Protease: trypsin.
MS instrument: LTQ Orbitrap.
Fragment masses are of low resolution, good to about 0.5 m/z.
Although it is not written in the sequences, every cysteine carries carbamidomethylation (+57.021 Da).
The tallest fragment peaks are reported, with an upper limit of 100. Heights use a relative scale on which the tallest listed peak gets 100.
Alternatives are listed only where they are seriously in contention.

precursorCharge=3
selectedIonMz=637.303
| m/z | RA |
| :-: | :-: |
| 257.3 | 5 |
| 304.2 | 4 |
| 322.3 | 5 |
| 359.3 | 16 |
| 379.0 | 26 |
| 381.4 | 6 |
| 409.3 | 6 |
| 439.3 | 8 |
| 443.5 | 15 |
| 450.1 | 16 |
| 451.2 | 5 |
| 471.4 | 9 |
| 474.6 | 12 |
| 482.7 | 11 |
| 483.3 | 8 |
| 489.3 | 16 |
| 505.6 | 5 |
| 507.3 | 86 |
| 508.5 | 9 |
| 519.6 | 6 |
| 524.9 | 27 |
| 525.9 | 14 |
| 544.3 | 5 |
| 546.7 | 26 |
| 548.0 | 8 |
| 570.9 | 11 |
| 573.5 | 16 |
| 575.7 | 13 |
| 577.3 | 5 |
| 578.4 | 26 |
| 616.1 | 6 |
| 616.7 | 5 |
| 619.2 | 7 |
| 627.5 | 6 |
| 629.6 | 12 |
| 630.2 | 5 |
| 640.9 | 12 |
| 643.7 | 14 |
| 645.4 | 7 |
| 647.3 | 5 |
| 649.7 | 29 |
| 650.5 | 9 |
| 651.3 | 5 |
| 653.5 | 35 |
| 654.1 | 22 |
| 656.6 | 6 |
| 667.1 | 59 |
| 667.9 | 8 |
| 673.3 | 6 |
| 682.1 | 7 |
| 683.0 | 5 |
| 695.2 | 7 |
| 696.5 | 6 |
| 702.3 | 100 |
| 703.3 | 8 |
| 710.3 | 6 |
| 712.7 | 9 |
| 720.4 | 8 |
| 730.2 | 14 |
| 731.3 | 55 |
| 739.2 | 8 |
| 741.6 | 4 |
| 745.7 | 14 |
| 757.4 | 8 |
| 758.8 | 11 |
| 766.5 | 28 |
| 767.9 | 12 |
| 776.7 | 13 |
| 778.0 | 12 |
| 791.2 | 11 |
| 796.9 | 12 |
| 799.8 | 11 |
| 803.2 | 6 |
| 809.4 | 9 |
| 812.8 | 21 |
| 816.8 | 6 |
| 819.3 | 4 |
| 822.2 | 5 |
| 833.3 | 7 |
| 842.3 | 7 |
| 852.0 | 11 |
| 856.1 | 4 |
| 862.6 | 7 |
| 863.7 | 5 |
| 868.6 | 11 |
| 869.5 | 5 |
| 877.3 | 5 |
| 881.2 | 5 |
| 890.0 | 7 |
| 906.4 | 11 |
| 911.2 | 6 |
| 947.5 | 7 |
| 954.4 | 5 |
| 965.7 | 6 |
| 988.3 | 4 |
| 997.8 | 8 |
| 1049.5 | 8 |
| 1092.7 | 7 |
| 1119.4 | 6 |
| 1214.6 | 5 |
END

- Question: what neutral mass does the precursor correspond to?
  1908.887 Da, which is the difference m/z − 1.00728 multiplied by 3.

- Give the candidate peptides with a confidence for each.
  LS(ph)GGGAAAAAAAVAAAAAGAGM(ox)R 99%

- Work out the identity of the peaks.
  304.2 y2-H2O, 322.3 y2, 450.1 y4, 451.2 y4 13C, 489.3 y5-H2O, 507.3 y5, 524.9 b13 2+, 578.4 y6, 647.3 b8-H2O, 653.5 b18-H3PO4 2+, 667.1 b17 2+, 682.1 b19-H3PO4 2+, 702.3 b18 2+ or y8-H2O, 720.4 y8, 730.2 y18 2+, 731.3 b19 2+, 757.4 b20-H2O 2+, 758.8 y19 2+, 766.5 b20 2+, 791.2 y9, 862.6 y10, 868.6 b22 2+, 1092.7 b15-H3PO4

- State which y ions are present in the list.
  y2, y4, y5, y6, y8, y9, y10, y18 and y19.

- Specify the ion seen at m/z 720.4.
  Peak at m/z 720.4, assigned y8: the last 8 residues (AAAGAGMR), charge 1+.